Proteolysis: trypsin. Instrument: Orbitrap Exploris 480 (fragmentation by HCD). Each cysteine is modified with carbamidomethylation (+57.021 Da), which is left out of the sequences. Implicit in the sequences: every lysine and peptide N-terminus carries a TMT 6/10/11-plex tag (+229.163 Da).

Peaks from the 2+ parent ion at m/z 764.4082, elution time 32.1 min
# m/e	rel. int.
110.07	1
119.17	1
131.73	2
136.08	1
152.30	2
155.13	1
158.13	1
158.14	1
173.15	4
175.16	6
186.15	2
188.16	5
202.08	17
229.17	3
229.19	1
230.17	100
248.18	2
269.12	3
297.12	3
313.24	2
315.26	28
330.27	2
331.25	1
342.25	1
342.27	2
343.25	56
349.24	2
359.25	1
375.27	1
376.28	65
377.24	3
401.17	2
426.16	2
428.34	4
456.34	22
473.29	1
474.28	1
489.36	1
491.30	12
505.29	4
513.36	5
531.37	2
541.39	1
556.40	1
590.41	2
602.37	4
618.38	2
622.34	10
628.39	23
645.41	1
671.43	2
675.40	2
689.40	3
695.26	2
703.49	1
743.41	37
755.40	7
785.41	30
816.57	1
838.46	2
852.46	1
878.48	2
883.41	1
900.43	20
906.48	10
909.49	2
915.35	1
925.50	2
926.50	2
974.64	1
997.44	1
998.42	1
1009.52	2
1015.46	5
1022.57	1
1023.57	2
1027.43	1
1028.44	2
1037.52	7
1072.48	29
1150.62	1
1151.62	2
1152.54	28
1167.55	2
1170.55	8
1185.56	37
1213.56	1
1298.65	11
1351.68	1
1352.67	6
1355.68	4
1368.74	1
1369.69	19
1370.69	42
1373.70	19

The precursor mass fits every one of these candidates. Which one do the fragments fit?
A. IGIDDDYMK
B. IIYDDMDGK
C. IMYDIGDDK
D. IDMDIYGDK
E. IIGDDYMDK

E, which is IIGDDYMDK. Ion matches (b and y): 10 for A, 6 for B, 6 for C, 6 for D and 16 for E.

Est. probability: 99%
Ions assigned: whole tag at 230.17; y1 at 376.28; b1 at 343.25; y8 at 1185.56; b5 at 743.41; y4 at 785.41; y7 at 1072.48; b8 at 1152.54; a1 at 315.26; b4 at 628.39; b2 at 456.34; y5 at 900.43; y2 at 491.30; b6 at 906.48; y3 at 622.34; b7 at 1037.52; precursor-H2O^2 at 755.40; y6 at 1015.46; b3 at 513.36; a2 at 428.34; a6 at 878.48; int. IGDD at 401.17; y8-H2O at 1167.55; a7 at 1009.52; Imm-Y at 136.08; y2-NH3 at 474.28; y6-H2O at 997.44; y2-H2O at 473.29; y5-NH3 at 883.41; y1-NH3 at 359.25